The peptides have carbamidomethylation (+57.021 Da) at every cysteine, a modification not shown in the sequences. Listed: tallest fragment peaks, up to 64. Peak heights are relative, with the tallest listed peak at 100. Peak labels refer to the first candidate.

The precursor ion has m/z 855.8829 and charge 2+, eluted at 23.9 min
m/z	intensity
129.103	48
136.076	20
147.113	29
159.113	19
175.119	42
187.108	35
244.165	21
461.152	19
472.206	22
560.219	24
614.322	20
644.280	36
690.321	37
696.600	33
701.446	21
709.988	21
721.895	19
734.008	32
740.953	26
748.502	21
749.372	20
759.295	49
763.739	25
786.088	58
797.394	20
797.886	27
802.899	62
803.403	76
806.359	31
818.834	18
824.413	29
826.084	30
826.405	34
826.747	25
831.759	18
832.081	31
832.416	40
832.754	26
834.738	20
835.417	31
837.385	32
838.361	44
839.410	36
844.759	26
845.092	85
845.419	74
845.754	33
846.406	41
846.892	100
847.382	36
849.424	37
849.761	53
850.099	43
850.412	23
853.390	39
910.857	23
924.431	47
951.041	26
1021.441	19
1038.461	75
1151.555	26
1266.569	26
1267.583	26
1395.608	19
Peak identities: 129.103 y1-H2O, 136.076 immonium Y, 147.113 y1, 159.113 a2, 187.108 b2, 461.152 int. SEED, 472.206 int. EDIN, 560.219 b5, 690.321 y5, 806.359 y13 2+, 846.892 parent-H2O 2+, 847.382 parent-NH3 2+, 853.390 y6, 924.431 y7, 1021.441 b9, 1038.461 y8, 1151.555 y9, 1266.569 y10, 1267.583 y10 isotope, 1395.608 y11
Possible identities:
#1 VSEEDINAYYDQHK (prob. 0.99)
Theoretical neutral mass: 1709.7533 Da; Mass error: -1.2 ppm; Share of listed intensity explained: 32%; Precursor neutral mass: 1709.751 Da; Residues the ladder does not order: Y10-H13

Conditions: Proteolysis was carried out with trypsin. Recorded with HCD fragmentation (instrument: LTQ Orbitrap Elite).